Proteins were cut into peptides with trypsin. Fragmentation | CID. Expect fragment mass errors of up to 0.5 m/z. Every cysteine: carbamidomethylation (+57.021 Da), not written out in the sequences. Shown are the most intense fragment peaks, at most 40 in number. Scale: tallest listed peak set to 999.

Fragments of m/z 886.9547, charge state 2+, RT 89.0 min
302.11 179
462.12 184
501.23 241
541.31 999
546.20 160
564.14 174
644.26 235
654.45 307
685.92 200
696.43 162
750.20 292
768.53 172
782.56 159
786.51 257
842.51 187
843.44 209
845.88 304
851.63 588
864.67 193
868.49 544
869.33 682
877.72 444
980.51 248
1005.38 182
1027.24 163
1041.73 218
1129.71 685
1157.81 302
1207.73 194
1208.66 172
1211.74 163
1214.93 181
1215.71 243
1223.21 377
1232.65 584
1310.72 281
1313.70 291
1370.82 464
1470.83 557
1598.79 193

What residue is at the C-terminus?
The residue is arginine (R).

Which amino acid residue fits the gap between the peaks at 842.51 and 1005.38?
The peaks are 162.87 apart, matching tyrosine (Y) with residue mass 163.06.

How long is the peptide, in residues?
Number of residues: 16.

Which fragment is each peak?
541.31 [y5], 654.45 [y6 +I], 768.53 [y7 +N], 1129.71 [y10 +PTY], 1313.70 [y12 +PS], 1370.82 [y13 +G], 685.92 [y13^2], 644.26 [b6], 842.51 [b8 +PT], 1005.38 [b9 +Y], 1232.65 [b11 +NI], 1598.79 [b15], 1215.71 [b11-NH3], 877.72 [precursor-H2O^2]

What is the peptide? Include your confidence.
CLEGPSPTYNIPVAVR (99%)

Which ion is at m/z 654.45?
m/z: 654.45 | Ion: y6 | Description: the last 6 residues (IPVAVR), charge 1+

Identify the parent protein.
Dimodular nonribosomal peptide synthase (dhbF, P45745), residues 1065 to 1080.